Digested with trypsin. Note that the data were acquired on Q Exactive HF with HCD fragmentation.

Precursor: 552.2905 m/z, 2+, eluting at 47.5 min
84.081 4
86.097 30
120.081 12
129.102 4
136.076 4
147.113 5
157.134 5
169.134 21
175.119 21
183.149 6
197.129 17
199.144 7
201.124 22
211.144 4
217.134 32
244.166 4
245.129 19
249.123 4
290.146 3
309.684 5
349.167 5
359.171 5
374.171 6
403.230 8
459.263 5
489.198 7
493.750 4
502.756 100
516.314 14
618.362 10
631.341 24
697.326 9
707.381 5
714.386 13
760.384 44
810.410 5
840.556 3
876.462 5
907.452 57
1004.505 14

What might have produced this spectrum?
{"VPFEDIIDR": 0.99}

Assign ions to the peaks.
mz,ion
502.756,y8++
907.452,y7
760.384,y6
217.134,internal-PF-CO
86.097,L/I immonium
631.341,y5
175.119,y1
169.134,a2
245.129,internal-PF
197.129,b2
516.314,y4
1004.505,y8
120.081,F immonium
403.230,y3
489.198,internal-PFED
374.171,internal-PFE
493.750,y8-H2O++
290.146,y2